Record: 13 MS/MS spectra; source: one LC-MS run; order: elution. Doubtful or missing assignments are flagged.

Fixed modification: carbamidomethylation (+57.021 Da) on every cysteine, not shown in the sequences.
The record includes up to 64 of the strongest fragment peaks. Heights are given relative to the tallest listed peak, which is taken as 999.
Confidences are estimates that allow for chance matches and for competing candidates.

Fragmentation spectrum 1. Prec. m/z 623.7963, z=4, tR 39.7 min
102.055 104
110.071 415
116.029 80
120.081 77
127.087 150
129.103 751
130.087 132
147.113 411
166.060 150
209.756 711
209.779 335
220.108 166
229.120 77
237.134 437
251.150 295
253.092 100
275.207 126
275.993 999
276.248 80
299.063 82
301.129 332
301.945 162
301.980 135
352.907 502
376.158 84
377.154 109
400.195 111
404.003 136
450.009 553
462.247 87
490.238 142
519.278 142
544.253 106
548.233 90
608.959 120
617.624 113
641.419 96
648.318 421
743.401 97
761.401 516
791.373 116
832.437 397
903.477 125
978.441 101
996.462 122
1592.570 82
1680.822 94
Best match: VHYHEFNKEEQM(ox)AALEDEKK as its M+1 isotope, good
Order not fixed by the main ion series: V1-H2, H4-M12, D17-E18
Labelled peaks:
147.113	y1
275.207	y2
519.278	y4
648.318	y5
761.401	y6
832.437	y7
903.477	y8
237.134	b2
400.195	b3
129.103	y1-H2O
130.087	y1-NH3
978.441	b16-NH3^2+
102.055	Imm-E
110.071	Imm-H
120.081	Imm-F

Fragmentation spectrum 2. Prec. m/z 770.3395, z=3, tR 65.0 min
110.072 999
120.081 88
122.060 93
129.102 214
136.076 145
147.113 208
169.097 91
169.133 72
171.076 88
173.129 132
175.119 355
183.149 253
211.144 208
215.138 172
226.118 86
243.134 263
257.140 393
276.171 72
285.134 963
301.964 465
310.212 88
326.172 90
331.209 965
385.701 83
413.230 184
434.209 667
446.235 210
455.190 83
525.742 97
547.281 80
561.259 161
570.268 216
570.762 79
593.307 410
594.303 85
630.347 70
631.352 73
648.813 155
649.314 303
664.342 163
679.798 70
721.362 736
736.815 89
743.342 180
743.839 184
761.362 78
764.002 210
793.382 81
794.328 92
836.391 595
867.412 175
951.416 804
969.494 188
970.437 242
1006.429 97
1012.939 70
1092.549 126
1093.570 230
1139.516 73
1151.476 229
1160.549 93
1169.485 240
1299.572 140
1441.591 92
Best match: no peptide assigned

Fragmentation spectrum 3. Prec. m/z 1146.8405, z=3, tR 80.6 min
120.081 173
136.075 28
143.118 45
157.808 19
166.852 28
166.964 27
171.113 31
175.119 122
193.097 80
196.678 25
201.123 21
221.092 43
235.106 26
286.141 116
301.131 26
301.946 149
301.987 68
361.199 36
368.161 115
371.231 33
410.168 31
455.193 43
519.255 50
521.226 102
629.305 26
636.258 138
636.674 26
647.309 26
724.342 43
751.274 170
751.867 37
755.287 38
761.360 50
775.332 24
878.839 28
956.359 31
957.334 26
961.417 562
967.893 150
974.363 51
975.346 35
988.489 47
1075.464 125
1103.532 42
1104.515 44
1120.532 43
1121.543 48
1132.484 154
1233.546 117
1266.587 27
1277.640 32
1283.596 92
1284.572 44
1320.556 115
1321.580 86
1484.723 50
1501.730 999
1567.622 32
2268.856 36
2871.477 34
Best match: RQLSSPSSSSSSSSSSSSSSCRTGNPIDDCWR as its M+2 isotope, good
Order not fixed by the main ion series: R1-S11, C21-R22, P26-I27
Labelled peaks:
175.119	y1
361.199	y2
521.226	y3
636.258	y4
751.274	y5
961.417	y7
1075.464	y8
1132.484	y9
1233.546	y10
775.332	y12^2+
1104.515	b11

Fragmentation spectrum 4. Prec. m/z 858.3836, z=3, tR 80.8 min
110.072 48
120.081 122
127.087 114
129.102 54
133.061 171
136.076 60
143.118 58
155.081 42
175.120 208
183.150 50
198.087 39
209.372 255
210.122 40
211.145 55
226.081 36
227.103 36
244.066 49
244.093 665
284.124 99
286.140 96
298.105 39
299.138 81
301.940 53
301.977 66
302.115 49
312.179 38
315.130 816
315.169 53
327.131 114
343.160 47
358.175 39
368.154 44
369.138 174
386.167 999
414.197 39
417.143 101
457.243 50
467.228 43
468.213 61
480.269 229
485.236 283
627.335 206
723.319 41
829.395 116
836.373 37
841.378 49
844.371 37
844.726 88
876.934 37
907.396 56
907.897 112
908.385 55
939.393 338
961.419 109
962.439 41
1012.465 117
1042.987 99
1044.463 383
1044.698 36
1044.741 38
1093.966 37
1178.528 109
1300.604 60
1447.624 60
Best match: DQAAVPLPDM(ox)AGPDSFDSDFPAHR as its M+1 isotope, firm
Order not fixed by the main ion series: D1-Q2, P6-L7, P8-A11, G12-D14, S15-D17, S18-D19, P21-A22
Labelled peaks:
175.120	y1
312.179	y2
480.269	y4
627.335	y5
829.395	y7
1178.528	y10
1447.624	y13
939.393	y17^2+
1044.463	y19^2+
244.093	b2
315.130	b3
386.167	b4
485.236	b5
907.396	y17-CH4SO^2+
1012.465	y19-CH4SO^2+
226.081	b2-H2O
298.105	b3-NH3
368.154	b4-H2O
369.138	b4-NH3
467.228	b5-H2O
468.213	b5-NH3
358.175	a4
457.243	a5
127.087	int(GP-CO)
155.081	int(GP)
183.150	int(PL-CO)
211.145	int(PL)
110.072	Imm-H
120.081	Imm-F
907.897	y17-CH4SO^2+ M+1

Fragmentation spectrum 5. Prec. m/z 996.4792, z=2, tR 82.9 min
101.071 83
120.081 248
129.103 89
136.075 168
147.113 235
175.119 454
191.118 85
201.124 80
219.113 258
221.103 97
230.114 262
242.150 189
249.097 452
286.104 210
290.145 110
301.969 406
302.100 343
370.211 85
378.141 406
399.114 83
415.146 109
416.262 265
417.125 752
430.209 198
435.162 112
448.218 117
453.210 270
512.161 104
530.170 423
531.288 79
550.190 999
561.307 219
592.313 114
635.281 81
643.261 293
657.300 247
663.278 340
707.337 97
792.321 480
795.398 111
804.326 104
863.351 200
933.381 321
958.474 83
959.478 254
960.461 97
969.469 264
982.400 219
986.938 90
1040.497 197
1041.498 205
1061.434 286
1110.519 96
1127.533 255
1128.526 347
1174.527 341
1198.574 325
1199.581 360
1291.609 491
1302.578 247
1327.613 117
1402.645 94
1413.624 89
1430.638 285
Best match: FATQLQQLQEM(ox)GFYDR as its M+1 isotope, firm
Order not fixed by the main ion series: F1-A2, T3-Q4, G12-F13
Labelled peaks:
175.119	y1
290.145	y2
453.210	y3
657.300	y5
804.326	y6
933.381	y7
1061.434	y8
1174.527	y9
1302.578	y10
1430.638	y11
219.113	b2
448.218	b4
561.307	b5
1110.519	y9-CH4SO
1413.624	y11-NH3
430.209	b4-H2O
191.118	a2
370.211	int(QLQ)
101.071	Imm-Q
120.081	Imm-F
136.075	Imm-Y

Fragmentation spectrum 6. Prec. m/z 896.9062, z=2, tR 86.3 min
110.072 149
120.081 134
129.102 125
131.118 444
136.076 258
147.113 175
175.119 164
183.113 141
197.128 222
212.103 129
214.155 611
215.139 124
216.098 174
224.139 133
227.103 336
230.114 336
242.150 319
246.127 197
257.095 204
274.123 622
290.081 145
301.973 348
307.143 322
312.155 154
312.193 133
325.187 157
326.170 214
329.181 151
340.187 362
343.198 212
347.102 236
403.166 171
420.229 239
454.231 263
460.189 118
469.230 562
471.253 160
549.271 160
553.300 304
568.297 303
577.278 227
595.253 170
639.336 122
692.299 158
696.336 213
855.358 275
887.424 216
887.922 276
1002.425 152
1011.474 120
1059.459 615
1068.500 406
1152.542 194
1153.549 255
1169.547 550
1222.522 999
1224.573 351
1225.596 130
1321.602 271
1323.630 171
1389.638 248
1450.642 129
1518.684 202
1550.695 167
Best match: LCEGYTGSDIFELCK as its M+1 isotope, firm
Order not fixed by the main ion series: L1-C2, S8-I10
Labelled peaks:
147.113	y1
307.143	y2
420.229	y3
549.271	y4
696.336	y5
1011.474	y8
1068.500	y9
1169.547	y10
1389.638	y12
1518.684	y13
274.123	b2
403.166	b3
460.189	b4
129.102	y1-H2O
1152.542	y10-NH3
246.127	a2
347.102	int(CEG)
120.081	Imm-F
136.076	Imm-Y
1153.549	y10-NH3 M+1

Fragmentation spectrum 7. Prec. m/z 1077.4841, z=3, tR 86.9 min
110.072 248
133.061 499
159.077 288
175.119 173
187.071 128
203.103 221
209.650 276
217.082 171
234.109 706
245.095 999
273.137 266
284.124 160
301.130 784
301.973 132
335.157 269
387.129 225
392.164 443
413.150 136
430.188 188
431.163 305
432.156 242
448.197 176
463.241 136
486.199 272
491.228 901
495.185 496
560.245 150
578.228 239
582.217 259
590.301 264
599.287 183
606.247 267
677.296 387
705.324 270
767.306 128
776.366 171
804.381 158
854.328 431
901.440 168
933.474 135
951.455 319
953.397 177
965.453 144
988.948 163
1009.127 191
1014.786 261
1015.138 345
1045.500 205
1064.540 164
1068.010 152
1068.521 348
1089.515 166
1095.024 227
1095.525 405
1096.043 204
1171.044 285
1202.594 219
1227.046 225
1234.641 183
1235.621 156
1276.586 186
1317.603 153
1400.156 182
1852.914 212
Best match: unknown

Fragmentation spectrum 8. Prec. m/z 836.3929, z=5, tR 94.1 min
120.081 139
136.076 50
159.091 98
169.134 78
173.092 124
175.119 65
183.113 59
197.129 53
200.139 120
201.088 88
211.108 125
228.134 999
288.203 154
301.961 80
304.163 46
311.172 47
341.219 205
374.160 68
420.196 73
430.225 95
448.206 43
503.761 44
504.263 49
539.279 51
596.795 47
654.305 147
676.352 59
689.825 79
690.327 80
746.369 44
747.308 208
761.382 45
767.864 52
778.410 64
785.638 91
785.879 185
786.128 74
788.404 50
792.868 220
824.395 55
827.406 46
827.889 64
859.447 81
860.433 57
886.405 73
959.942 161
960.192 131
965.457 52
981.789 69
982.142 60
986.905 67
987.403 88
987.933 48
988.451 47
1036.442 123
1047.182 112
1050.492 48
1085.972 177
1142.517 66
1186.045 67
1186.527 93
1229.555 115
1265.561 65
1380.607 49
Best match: INLPAGGHPTAVAFADDASSIVVACHHMSGSSLYMYGEDK as its M+2 isotope, good
Order not fixed by the main ion series: I1-N2, P4-A18, A24-Y36, G37-K40
Labelled peaks:
448.206	y4
986.905	y17^2+
1036.442	y18^2+
1085.972	y19^2+
1142.517	y20^2+
1186.045	y21^2+
1229.555	y22^2+
228.134	b2
341.219	b3
374.160	y3-NH3
211.108	b2-NH3
200.139	a2
120.081	Imm-F
136.076	Imm-Y
987.403	y17^2+ M+1

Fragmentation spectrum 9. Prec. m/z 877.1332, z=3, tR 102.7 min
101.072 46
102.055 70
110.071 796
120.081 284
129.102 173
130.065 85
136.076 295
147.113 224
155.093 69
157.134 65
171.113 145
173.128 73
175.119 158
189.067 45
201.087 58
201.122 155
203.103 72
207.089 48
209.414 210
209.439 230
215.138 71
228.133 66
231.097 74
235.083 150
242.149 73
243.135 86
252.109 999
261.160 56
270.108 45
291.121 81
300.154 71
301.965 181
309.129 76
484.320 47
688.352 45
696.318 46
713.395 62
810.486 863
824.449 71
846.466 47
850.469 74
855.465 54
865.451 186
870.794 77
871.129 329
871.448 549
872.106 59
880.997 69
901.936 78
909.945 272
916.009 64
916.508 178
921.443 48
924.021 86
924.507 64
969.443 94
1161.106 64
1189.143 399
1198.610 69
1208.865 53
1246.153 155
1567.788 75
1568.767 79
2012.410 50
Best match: HNGPNYVFALLTGYRDPPAGISIR as its M+1 isotope, good
Order not fixed by the main ion series: P4-V7, A9-D16, P17-I23
Labelled peaks:
175.119	y1
810.486	y8
850.469	y16^2+
924.021	y17^2+
1189.143	y22^2+
1246.153	y23^2+
252.109	b2
309.129	b3
909.945	b16^2+
235.083	b2-NH3
291.121	b3-H2O
870.794	precursor-H2O^3+
871.129	precursor-NH3^3+
171.113	int(GI)
173.128	int(IS-CO)
201.122	int(IS)
215.138	int(LT)
242.149	int(AGI)
110.071	Imm-H
120.081	Imm-F
136.076	Imm-Y

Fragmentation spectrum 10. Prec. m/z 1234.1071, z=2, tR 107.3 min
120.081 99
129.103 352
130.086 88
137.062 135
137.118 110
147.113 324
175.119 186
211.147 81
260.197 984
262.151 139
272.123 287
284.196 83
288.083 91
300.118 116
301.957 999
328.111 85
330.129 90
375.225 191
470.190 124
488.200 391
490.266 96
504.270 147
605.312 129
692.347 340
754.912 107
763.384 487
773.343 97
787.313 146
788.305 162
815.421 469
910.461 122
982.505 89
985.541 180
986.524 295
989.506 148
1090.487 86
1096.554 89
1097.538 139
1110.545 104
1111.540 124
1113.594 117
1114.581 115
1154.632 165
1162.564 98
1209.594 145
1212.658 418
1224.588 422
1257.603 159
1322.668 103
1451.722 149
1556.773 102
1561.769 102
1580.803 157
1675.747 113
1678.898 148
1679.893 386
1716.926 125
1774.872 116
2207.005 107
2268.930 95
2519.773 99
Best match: AAEESPSDVKEIVEAFASTEDLK as its M+2 isotope, firm
Order not fixed by the main ion series: A1-E3, E4-S5, P6-D8, V9-K10, E14-A15
Labelled peaks:
147.113	y1
260.197	y2
375.225	y3
504.270	y4
605.312	y5
692.347	y6
763.384	y7
910.461	y8
1110.545	y10
1209.594	y11
1322.668	y12
1451.722	y13
1678.898	y15
989.506	y18^2+
1097.538	y20^2+
272.123	b3
488.200	b5
787.313	b8
129.103	y1-H2O
130.086	y1-NH3
470.190	b5-H2O
1224.588	precursor-NH3^2+
300.118	int(PSD)
330.129	int(AEE)
120.081	Imm-F
1111.540	y10 M+1
1679.893	y15 M+1

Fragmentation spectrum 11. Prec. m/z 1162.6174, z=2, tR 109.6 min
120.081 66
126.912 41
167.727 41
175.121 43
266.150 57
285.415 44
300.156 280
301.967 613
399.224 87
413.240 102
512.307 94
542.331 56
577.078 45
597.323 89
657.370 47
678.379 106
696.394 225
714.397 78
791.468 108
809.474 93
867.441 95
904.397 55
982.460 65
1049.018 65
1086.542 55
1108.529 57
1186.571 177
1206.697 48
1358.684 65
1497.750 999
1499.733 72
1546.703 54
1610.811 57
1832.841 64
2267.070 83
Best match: LGEIVTTIPTIGFN(deam)VETVEYK, good
Order not fixed by the main ion series: L1-E3, P9-I11, G12-F13, V15-K21
Labelled peaks:
867.441	y7
982.460	y8
1186.571	y10
1497.750	y13
1610.811	y14
300.156	b3
413.240	b4
512.307	b5
714.397	b7
696.394	b7-H2O
809.474	b8-H2O
399.224	int(GEIV)
120.081	Imm-F

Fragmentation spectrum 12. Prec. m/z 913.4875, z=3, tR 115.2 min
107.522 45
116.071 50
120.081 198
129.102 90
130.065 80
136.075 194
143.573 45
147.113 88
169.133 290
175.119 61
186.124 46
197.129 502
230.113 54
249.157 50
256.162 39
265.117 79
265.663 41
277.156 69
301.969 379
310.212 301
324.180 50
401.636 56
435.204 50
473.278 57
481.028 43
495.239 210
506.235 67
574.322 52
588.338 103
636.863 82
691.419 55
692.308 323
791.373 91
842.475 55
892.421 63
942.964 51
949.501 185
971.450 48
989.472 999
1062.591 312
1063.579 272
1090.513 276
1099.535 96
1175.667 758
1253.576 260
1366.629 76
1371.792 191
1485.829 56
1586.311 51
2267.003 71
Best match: LLIDHVEELLPVIYTPTVGEACQK as its M+1 isotope, firm
Order not fixed by the main ion series: L1-V6, G19-E20, C22-Q23
Labelled peaks:
147.113	y1
435.204	y3
506.235	y4
692.308	y6
791.373	y7
892.421	y8
989.472	y9
495.239	y9^2+
1090.513	y10
1253.576	y11
691.419	b6
949.501	b8
1062.591	b9
1175.667	b10
588.338	b10^2+
636.863	b11^2+
1371.792	b12
129.102	y1-H2O
971.450	y9-H2O
169.133	int(PV-CO)
197.129	int(PV)
265.117	int(YT)
277.156	int(IY)
310.212	int(LPV)
473.278	int(PVIY)
574.322	int(PVIYT)
136.075	Imm-Y

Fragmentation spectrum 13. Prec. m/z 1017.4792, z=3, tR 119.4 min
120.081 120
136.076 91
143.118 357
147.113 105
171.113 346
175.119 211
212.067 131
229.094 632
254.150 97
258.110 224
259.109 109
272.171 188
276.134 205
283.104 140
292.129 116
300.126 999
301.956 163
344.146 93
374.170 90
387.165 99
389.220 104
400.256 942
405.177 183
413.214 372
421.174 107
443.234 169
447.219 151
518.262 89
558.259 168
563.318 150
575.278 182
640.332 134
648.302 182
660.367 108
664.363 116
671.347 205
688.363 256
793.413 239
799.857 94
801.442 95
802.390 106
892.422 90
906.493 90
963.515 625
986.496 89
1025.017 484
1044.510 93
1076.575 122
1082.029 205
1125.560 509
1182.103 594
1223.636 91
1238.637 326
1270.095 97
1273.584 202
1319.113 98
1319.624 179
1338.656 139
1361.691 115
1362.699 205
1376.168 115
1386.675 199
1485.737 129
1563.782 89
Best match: NNAIVCNIGHFDN(deam)EIDM(ox)LGLETYPGVK, tentative; alternatively NNAIVCN(deam)IGHFDNEIDM(ox)LGLETYPGVK, speculative; alternatively NNAIVCNIGHFDNEIDM(ox)LGLETYPGVK as its M+1 isotope, speculative
Labelled peaks, taking the likeliest candidate:
147.113	y1
400.256	y4
563.318	y5
664.363	y6
793.413	y7
906.493	y8
963.515	y9
1223.636	y11
1338.656	y12
1319.624	y23^2+
1376.168	y24^2+
229.094	b2
300.126	b3
413.214	b4
212.067	b2-NH3
283.104	b3-NH3
143.118	int(IG-CO)
171.113	int(IG)
254.150	int(PGV)
120.081	Imm-F
136.076	Imm-Y

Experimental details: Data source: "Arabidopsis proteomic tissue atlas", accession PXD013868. Sample: Arabidopsis thaliana. Tissues homogenized, trypsin digested; full proteome fractionated by hydrophilic strong anion exchange (24 fractions), phosphopeptides IMAC-enriched and basic RP fractionated; native SEC (Superose 6, 80 fractions); DDA on Q Exactive HF. Recorded for this sample: strain: Columbia-0; genotype: wild type. The digestion used trypsin. The fragmentation method was HCD, and the measurements were made on Q Exactive HF.